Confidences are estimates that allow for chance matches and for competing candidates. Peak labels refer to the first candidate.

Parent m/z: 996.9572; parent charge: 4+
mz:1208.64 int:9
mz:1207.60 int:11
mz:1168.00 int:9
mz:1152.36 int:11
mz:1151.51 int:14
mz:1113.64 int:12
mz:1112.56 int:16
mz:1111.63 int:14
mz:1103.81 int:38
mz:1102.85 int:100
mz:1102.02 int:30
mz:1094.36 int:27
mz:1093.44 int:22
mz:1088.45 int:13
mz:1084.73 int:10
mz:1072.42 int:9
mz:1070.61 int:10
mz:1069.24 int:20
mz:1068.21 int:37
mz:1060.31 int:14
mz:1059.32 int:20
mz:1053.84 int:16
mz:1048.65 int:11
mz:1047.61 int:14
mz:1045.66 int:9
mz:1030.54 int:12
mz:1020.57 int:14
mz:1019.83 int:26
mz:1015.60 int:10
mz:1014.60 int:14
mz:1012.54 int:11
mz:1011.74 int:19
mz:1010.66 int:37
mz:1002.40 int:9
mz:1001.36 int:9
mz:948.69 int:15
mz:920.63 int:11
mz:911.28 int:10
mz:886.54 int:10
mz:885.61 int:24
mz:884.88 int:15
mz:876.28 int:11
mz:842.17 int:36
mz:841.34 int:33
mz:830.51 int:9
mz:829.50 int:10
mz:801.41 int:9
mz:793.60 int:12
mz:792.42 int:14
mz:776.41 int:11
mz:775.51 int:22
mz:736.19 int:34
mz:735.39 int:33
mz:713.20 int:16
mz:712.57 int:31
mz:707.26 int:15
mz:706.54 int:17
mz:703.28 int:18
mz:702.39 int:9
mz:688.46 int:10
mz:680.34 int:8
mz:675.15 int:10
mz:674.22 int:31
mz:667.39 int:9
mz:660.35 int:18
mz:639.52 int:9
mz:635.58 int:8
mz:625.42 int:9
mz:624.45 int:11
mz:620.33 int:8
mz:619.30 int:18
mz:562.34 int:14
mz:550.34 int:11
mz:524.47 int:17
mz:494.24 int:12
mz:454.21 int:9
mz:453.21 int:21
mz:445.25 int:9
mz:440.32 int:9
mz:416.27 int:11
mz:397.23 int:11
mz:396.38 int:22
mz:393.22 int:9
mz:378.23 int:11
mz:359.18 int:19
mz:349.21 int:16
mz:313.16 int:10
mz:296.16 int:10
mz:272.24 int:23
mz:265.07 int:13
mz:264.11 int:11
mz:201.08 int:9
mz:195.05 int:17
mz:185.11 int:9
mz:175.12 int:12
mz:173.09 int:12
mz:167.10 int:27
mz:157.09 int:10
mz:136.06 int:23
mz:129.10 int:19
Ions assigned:
y1: 175.12
y2: 272.24
y5: 624.45
y7: 792.42
y10: 1047.61
y16²⁺: 841.34
y19²⁺: 1010.66
y19³⁺: 674.22
y21²⁺: 1102.85
b2: 185.11
b3: 313.16
b4: 494.24
b2-H2O: 167.10
b6-H3PO4: 660.35
b10-H3PO4: 1112.56
b19-H3PO4²⁺: 1020.57
b5²⁺ or b3-NH3: 296.16
y10 iso1: 1048.65
b10-H3PO4 iso1: 1113.64
Candidate peptides: {"IAKT(ph)PS(ph)PPEEPS(ph)PLPSPTAS(ph)PNHTLAPASPAPVRPR": 0.60, "IAKT(ph)PS(ph)PPEEPS(ph)PLPS(ph)PTASPNHTLAPASPAPVRPR": 0.20, "IAKT(ph)PS(ph)PPEEPS(ph)PLPSPT(ph)ASPNHTLAPASPAPVRPR": 0.10, "IAKT(ph)PS(ph)PPEEPSPLPS(ph)PTAS(ph)PNHTLAPASPAPVRPR": 0.05}
The site of the modification is ambiguous.
Source protein: Amphiphysin (Amph, Q7TQF7); Taxon: Mus musculus

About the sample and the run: Origin (species): Mus musculus. These spectra were measured on Orbitrap Fusion Lumos. Fragments were measured at unit resolution, so match them within 0.5 m/z.